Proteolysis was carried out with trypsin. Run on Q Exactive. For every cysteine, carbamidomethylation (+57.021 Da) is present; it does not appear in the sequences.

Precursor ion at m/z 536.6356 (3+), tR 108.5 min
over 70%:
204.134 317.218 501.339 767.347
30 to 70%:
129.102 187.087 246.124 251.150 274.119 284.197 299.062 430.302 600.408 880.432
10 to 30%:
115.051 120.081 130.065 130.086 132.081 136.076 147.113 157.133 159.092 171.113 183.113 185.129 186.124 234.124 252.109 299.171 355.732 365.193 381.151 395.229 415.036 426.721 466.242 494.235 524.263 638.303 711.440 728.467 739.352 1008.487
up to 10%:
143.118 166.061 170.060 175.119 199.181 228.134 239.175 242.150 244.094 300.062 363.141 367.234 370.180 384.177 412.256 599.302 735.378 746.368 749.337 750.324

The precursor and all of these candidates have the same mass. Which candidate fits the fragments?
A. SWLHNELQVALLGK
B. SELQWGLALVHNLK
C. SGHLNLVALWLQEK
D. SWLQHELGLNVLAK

A, SWLHNELQVALLGK. Matched b and y fragment ions: 14 for A, 1 for B, 1 for C and 3 for D.

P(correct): 99%
Peaks accounted for: 147.113 y(1), 204.134 y(2), 317.218 y(3), 430.302 y(4), 501.339 y(5), 600.408 y(6), 728.467 y(7), 274.119 b(2), 524.263 b(4), 638.303 b(5), 767.347 b(6), 384.177 b(6)(2+), 880.432 b(7), 1008.487 b(8), 129.102 y(1)-18, 130.086 y(1)-17, 186.124 y(2)-18, 711.440 y(7)-17, 749.337 b(6)-18, 750.324 b(6)-17, 246.124 a(2), 739.352 a(6), 143.118 int(VA-28), 157.133 int(AL-28), 171.113 int(VA), 185.129 int(AL), 228.134 int(QV), 242.150 int(LQ), 244.094 int(NE), 251.150 int(LH), 252.109 int(HN), 284.197 int(VAL), 299.171 int(QVA), 363.141 int(HNE-18), 365.193 int(LHN), 381.151 int(HNE), 412.256 int(LQVA), 494.235 int(LHNE), 159.092 immonium W